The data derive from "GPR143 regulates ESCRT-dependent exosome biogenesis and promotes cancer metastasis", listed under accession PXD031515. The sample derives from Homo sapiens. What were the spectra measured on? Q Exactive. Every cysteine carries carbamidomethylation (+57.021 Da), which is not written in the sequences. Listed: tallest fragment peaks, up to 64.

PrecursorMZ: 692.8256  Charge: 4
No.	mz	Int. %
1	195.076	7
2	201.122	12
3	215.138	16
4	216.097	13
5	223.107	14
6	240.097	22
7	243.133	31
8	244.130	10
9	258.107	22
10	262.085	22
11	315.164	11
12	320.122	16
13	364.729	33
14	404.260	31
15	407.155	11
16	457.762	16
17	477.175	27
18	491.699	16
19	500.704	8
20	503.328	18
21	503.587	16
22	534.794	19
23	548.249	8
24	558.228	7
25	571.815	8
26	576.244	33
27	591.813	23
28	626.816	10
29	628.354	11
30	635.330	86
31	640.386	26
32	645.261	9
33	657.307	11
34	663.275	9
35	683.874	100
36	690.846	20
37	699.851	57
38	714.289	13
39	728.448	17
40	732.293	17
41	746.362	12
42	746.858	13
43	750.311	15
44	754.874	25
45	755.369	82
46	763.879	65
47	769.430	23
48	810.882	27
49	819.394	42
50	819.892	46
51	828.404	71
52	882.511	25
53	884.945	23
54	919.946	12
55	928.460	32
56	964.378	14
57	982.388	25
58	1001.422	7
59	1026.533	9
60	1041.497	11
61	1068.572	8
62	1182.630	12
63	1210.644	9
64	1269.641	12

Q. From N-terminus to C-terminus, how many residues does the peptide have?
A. The peptide has 24 residues.

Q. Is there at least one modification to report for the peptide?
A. No, none to report.

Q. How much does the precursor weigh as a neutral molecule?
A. M = (m/z − 1.00728) × 4 = 2767.273 Da.

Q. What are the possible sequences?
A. TCSQVSSYSLEQESNGEIEHVTKR [99%]

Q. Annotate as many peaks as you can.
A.
635.33,y11²⁺
755.37,y13-NH3²⁺
828.40,y14²⁺
763.88,y13²⁺
699.85,y12²⁺
819.89,y14-NH3²⁺
819.39,y14-H2O²⁺
576.24,b5
928.46,y16²⁺
243.13,internal LE
404.26,y3
477.18,b4
640.39,y5
882.51,y7
754.87,y13-H2O²⁺
982.39,b9-H2O
769.43,y6
884.95,y15²⁺
591.81,y10²⁺
262.09,b2
240.10,internal EQ-H2O
258.11,internal EQ
690.85,y12-H2O²⁺
534.79,y9²⁺
503.33,y4
732.29,b7-H2O
215.14,internal LE-CO
750.31,b7
216.10,internal SQ
1182.63,y10
201.12,internal SL
919.95,y16-NH3²⁺
1269.64,y11
315.16,internal SQV
626.82,y11-NH3²⁺
645.26,b6-H2O
663.28,b6
548.25,a5
1068.57,y9
558.23,b5-H2O

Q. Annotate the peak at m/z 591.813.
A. m/z 591.813 is due to y10²⁺, that is, the last 10 residues (NGEIEHVTKR), charge 2+.

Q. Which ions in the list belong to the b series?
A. b2, b4, b5, b6 and b7.